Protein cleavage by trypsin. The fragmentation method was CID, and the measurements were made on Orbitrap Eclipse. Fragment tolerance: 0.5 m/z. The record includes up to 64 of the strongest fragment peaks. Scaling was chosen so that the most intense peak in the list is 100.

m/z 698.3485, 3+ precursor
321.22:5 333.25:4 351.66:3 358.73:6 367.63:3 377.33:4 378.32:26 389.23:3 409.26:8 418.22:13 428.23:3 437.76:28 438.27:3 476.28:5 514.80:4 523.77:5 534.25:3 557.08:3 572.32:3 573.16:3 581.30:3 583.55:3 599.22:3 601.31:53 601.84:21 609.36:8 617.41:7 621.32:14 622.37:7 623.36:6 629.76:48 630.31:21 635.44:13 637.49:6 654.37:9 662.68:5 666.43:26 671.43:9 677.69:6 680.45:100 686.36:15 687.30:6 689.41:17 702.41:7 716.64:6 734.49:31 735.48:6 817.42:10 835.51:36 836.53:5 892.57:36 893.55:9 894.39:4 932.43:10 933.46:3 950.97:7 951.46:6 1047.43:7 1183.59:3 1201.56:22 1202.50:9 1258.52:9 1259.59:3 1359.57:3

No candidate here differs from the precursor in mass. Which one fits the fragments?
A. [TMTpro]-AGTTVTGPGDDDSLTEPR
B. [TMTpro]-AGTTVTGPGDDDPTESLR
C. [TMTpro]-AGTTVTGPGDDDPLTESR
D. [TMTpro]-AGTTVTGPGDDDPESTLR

[TMTpro]-AGTTVTGPGDDDPESTLR, listed as D.

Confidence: near certain
Identified fragments:
y3	389.23
y7++	409.26
b6++	418.22
y4	476.28
b9-H2O++	514.80
b9++	523.77
b3	534.25
b10-H2O++	572.32
b10++	581.30
y11++	601.31
b4-H2O	617.41
y12++	629.76
b4	635.44
y13-H2O++	671.43
y13++	680.45
y6	702.41
b5	734.49
b5 iso1	735.48
y7	817.42
b6	835.51
b6 iso1	836.53
b7	892.57
b7 iso1	893.55
y8	932.43
y8 iso1	933.46
b17-H2O++	950.97
y9	1047.43
y11-H2O	1183.59
y11	1201.56
y11 iso1	1202.50
y12	1258.52
y12 iso1	1259.59
y13	1359.57